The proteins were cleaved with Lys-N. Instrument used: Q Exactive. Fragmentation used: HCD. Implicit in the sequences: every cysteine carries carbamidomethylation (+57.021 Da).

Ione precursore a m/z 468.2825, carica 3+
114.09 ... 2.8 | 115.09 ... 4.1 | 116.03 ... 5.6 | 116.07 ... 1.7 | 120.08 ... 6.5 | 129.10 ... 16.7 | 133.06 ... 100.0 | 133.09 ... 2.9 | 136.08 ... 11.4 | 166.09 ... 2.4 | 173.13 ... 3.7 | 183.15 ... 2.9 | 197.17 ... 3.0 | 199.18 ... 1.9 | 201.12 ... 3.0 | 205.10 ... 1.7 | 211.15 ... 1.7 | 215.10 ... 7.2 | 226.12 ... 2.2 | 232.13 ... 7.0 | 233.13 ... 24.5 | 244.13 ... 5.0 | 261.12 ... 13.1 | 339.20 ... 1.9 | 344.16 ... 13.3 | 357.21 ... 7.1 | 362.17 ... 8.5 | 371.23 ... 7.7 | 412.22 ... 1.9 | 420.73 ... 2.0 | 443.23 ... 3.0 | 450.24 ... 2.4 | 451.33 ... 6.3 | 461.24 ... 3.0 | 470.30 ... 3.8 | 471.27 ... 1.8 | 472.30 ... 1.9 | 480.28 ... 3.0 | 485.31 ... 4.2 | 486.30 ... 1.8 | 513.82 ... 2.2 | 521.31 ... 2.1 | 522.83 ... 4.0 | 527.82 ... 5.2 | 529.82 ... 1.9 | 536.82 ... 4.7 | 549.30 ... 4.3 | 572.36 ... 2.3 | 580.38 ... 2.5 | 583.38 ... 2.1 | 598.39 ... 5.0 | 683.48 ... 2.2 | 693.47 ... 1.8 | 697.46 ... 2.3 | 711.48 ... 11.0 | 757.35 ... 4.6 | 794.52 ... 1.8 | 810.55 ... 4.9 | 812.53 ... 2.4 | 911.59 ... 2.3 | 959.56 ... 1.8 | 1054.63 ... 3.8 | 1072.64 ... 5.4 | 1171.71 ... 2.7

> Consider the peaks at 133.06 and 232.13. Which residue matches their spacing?
With a residue mass of 99.07, valine (V) matches the gap of 99.07.

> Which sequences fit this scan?
KDIKLLPYTVVN
Est. probability: 99%

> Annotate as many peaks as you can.
| m/z | ion |
|---|---|
| 133.06 | y1 |
| 232.13 | y2 |
| 244.13 | b2 |
| 357.21 | b3 |
| 485.31 | b4 |
| 598.39 | b5 |
| 711.48 | b6 |
| 486.30 | b8^2 |
| 1072.64 | b9 |
| 536.82 | b9^2 |
| 1171.71 | b10 |
| 116.03 | y1-NH3 |
| 215.10 | y2-NH3 |
| 226.12 | b2-H2O |
| 339.20 | b3-H2O |
| 580.38 | b5-H2O |
| 693.47 | b6-H2O |
| 1054.63 | b9-H2O |
| 527.82 | b9-H2O^2 |
| 683.48 | a6 |
| 173.13 | int(TV-CO) |
| 183.15 | int(LP-CO) |
| 201.12 | int(TV) |
| 211.15 | int(LP) |
| 233.13 | int(PY-CO) |
| 261.12 | int(PY) |
| 344.16 | int(PYT-H2O) |
| 362.17 | int(PYT) |
| 461.24 | int(PYTV) |
| 470.30 | int(DIKL) |
| 136.08 | Y immonium |

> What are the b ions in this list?
b2, b3, b4, b5, b6, b8, b9 and b10.

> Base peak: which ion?
Assignment for m/z 133.06: y1, i.e. the last residue (N), charge 1+.

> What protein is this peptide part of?
BiP (A0A1I8H5I1), residues 130 to 141 (not unique: other genes encoding it, 2).